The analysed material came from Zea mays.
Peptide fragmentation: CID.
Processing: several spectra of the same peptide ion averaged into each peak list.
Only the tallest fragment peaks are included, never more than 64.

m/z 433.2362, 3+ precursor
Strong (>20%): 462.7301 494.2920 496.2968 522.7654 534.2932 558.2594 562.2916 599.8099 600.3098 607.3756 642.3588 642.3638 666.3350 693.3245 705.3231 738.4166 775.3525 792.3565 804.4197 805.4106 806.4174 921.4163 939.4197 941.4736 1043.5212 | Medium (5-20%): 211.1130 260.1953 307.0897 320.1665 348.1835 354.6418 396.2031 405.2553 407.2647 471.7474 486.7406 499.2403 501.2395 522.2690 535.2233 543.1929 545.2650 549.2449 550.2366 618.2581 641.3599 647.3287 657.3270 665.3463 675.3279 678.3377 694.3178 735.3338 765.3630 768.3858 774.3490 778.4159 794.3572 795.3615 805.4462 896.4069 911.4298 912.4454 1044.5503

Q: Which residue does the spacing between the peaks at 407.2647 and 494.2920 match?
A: The peaks are 87.0273 apart, matching serine (S) with residue mass 87.0320.

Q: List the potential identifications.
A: VGVTHYFSFLK
Reliability: confident

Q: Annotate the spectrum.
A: 562.2916 -> y9-H2O++ | 599.8099 -> y10++ | 494.2920 -> y4 | 941.4736 -> y7 | 462.7301 -> y7-NH3++ | 348.1835 -> y8+++ | 260.1953 -> y2 | 641.3599 -> y5 | 549.2449 -> internal-THYF | 535.2233 -> internal-HYFS | 320.1665 -> b6-H2O++ | 407.2647 -> y3 | 657.3270 -> b6 | 501.2395 -> internal-VTHY